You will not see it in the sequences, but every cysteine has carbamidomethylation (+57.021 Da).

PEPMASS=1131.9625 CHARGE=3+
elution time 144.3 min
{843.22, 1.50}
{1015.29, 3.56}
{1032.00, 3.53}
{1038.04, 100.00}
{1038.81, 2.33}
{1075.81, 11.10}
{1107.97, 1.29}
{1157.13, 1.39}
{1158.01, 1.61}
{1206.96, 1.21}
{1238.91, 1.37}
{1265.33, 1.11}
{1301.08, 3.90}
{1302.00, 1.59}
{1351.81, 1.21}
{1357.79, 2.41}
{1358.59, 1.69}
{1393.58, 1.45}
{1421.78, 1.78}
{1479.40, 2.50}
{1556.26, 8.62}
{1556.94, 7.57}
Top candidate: GLLPGNGAITSVVSVSTGVSPQ[Deamidated]FIGKPEPIIMVK - more likely than not
Fragment assignments: 1015.29 = y_19^2 | 1038.04 = y_31^3 | 1301.08 = y_25^2 | 1357.79 = y_26^2 | 1556.26 = y_31^2

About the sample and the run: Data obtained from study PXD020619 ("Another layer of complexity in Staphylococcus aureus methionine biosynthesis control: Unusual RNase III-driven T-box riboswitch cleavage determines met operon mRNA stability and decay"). The sample was prepared from Staphylococcus aureus subsp. aureus str. Newman. Recorded for this sample: strain: Newman; material: cells; medium: chemically defined medium without methionine; treatment: methionine addition after methionine deprivation; dose: 10 mM methionine; time: 240 min after methionine addition; method: Orbitrap Elite, label-free. The proteins were cleaved with trypsin. The fragments were produced by CID. The fragment scans are low resolution (about ±0.5 m/z).